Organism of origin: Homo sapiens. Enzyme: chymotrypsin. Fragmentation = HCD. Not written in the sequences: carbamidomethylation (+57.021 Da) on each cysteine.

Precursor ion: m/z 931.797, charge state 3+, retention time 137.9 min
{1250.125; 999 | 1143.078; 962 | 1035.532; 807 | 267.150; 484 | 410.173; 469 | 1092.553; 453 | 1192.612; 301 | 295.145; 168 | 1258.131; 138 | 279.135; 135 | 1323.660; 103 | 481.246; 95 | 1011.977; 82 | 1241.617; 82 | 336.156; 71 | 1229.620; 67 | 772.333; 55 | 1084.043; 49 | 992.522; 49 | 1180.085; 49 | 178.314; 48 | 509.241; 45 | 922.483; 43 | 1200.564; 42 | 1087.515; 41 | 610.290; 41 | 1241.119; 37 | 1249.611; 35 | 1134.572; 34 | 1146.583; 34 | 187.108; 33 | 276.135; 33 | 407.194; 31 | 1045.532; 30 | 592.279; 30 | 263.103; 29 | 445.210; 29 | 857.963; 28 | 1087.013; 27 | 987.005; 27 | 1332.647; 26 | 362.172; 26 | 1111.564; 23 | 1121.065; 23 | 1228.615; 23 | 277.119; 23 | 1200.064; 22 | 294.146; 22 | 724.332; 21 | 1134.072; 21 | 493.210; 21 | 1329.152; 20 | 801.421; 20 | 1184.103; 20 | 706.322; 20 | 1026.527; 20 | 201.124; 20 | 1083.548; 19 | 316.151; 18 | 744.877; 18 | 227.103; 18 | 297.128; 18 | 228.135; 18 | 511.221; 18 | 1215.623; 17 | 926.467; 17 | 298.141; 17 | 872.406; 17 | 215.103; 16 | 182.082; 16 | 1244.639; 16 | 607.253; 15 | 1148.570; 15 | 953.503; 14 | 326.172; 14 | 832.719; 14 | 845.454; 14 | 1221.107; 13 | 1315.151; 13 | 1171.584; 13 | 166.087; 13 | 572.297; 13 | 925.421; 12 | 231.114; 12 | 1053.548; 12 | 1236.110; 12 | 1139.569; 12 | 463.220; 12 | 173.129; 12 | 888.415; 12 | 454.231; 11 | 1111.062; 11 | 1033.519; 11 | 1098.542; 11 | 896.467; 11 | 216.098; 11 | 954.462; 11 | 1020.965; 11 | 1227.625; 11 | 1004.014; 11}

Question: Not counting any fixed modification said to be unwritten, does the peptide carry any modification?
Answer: Yes (deamidation on N3).

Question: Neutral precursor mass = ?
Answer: 2792.369 Da, found by subtracting 1.00728 from the m/z and multiplying the difference by 3.

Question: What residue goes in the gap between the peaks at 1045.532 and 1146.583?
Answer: Taking the difference yields 101.051, in agreement with threonine (T), residue mass 101.048.

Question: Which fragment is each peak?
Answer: 182.082 is y1 +Y, 279.135 is y2 +P, 336.156 is y3 +G, 1045.532 is y9, 1146.583 is y10 +T, 1332.647 is y12 +GE, 744.877 is y13(2+) +R, 801.421 is y14(2+) +L, 857.963 is y15(2+) +I, 922.483 is y16(2+) +E, 987.005 is y17(2+) +E, 1035.532 is y18(2+) +P, 1092.553 is y19(2+) +N, 1143.078 is y20(2+) +T, 1192.612 is y21(2+) +V, 1250.125 is y22(2+) +N(+0.98), 1323.660 is y23(2+) +F, 295.145 is b2 +FF, 410.173 is b3 +N(+0.98), 509.241 is b4 +V, 610.290 is b5 +T, 724.332 is b6 +N, 1180.085 is b20(2+), 1229.620 is b21(2+) +V, 1258.131 is b22(2+) +G, 1026.527 is y18-H2O(2+), 1083.548 is y19-H2O(2+), 1084.043 is y19-NH3(2+), 1134.072 is y20-H2O(2+), 1134.572 is y20-NH3(2+), 1184.103 is y21-NH3(2+), 1241.119 is y22-H2O(2+), 1241.617 is y22-NH3(2+), 1315.151 is y23-NH3(2+), 592.279 is b5-H2O, 706.322 is b6-H2O, 1221.107 is b21-NH3(2+), 1249.611 is b22-NH3(2+), 267.150 is a2, 481.246 is a4, 173.129 is internal VT-CO, 187.108 is internal N(+0.98)V-CO, 201.124 is internal VT, 215.103 is internal N(+0.98)V, 216.098 is internal TN, 227.103 is internal PE, 263.103 is internal FN(+0.98), 298.141 is internal N(+0.98)VT-H2O, 316.151 is internal N(+0.98)VT, 362.172 is internal FN(+0.98)V, 463.220 is internal FN(+0.98)VT

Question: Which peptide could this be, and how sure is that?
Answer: FFN(+0.98)VTNPEEILRGETPRVEEVGPY
Match probability: 99%